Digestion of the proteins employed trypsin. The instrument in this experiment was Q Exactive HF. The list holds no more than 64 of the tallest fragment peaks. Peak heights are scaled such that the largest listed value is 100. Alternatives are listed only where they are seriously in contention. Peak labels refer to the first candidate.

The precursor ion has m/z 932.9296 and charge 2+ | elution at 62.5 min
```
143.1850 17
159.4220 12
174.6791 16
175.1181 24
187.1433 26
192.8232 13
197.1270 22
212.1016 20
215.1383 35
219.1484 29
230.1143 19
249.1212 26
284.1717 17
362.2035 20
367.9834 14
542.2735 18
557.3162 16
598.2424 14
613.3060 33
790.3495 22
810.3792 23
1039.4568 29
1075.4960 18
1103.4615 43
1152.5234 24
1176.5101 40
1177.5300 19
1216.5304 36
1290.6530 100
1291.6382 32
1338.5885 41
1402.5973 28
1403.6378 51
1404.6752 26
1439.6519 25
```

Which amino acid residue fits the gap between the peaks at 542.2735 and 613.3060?
Measured gap 71.0325 versus residue mass 71.0371: a match to alanine (A).

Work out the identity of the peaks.
ion	m/z
y1+	175.1181
a2+	187.1433
b2-H2O+	197.1270
b2+	215.1383
b3+	362.2035
y4+	542.2735
y5+	613.3060
y9-CH4SO+	1039.4568
y9+	1103.4615
y10+	1216.5304
y12+	1402.5973
y13-CH4SO+	1439.6519

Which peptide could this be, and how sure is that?
LTFTGELNDNM[Oxidation]AGFYR, 99%

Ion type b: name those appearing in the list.
b2 and b3.

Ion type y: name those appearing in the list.
y1, y4, y5, y9, y10 and y12.